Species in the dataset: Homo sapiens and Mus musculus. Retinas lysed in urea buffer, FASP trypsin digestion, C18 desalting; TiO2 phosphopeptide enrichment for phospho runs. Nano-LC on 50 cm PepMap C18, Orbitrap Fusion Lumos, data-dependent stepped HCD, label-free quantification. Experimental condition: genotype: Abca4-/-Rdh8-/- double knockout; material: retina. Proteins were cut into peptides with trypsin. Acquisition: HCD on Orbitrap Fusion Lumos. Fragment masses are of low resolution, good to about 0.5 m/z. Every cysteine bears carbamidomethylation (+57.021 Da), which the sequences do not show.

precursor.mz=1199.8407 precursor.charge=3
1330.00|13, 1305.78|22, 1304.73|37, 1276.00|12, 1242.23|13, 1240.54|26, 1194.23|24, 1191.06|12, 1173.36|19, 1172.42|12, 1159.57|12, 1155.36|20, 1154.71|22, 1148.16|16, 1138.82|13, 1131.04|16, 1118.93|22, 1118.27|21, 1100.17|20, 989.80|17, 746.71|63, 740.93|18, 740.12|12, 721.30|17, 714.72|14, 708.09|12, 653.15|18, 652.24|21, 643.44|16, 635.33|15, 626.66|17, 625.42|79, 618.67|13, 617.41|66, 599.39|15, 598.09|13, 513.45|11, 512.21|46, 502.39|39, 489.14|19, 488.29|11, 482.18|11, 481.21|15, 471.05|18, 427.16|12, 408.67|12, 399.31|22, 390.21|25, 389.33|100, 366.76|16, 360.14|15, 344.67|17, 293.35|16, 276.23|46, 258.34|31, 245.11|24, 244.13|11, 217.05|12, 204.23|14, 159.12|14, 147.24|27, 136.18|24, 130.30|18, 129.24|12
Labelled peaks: 136.18 [immonium Y], 147.24 [y1+], 159.12 [immonium W], 276.23 [y2+], 389.33 [y3+], 390.21 [y3+ isotope], 399.31 [b4+], 471.05 [b9++], 502.39 [y4+], 512.21 [b5+], 599.39 [y5-H2O+], 617.41 [y5+], 625.42 [b6+], 635.33 [b12++], 746.71 [y6+], 1154.71 [b11+], 1304.73 [y11+], 1305.78 [y11+ isotope]
Putative peptide: HGGFILDEADVDDEYEDEDQWEDGAEDILEK isolated at M+1 - 0.85; alternatively other - 0.15
Mods: none
Chemical formula: C154H218N36O64
Theoretical neutral mass: 3595.4911 Da
Bonds covered: 13 of 30
Precursor neutral mass: 3596.500 Da (M+1 peak)
Order not fixed by the main ion series: H1-F4, D7-A9, D10-V11, D13-Q20, W21-A25